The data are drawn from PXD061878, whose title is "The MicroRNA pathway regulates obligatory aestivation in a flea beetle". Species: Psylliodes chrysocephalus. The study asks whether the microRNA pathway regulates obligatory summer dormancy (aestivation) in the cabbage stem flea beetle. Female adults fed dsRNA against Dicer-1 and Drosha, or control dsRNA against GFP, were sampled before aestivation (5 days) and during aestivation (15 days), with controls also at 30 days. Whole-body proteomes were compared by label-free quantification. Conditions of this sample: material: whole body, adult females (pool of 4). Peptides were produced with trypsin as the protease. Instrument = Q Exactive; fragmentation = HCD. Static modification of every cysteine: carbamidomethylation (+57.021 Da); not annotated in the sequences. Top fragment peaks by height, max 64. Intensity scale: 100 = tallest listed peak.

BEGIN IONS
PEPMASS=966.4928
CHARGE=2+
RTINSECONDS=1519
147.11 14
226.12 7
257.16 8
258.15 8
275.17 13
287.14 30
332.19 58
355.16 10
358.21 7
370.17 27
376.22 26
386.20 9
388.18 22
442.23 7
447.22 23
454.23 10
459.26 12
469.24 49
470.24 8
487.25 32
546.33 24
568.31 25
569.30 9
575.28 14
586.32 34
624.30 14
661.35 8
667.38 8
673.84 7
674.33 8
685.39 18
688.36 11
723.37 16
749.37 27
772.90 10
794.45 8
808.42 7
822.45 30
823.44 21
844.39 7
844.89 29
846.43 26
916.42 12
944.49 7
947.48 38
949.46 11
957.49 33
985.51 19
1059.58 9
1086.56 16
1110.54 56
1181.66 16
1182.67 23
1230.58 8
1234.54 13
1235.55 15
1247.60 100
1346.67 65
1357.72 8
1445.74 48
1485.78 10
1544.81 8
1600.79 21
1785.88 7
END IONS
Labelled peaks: 147.11 y_1, 257.16 y_2-H2O, 258.15 y_2-NH3, 275.17 y_2, 287.14 b_3, 332.19 y_3, 370.17 b_4-H2O, 386.20 GQTV internal, 388.18 b_4, 447.22 y_4, 459.26 a_5, 469.24 b_5-H2O, 487.25 b_5, 568.31 b_6-H2O, 575.28 y_5, 586.32 b_6, 624.30 y_11++, 667.38 b_7-H2O, 673.84 y_12++, 685.39 b_7, 688.36 y_6, 723.37 y_13++, 772.90 y_14++, 794.45 a_8, 822.45 b_8, 823.44 y_15++, 846.43 y_8, 947.48 y_9, 957.49 precursor-H2O++, 985.51 b_9, 1086.56 b_10, 1110.54 y_10, 1230.58 y_11-NH3, 1247.60 y_11, 1346.67 y_12, 1357.72 b_13, 1445.74 y_13, 1485.78 b_14, 1544.81 y_14, 1600.79 b_15, 1785.88 b_17
ID: TGQTVVVHYTGTLQDGQK
Est. probability: 0.99
Alternative assignments: none in contention
PTMs: none; Error: -2.0 ppm; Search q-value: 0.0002; Source protein: peptidylprolyl isomerase (PSYICH_LOCUS14535, A0A9P0DBT2); Position in protein: 19-36; Species: Psylliodes chrysocephalus; Neutral mass: 1930.971 Da; Order not shown by the fragments: T1-Q3, G11-T12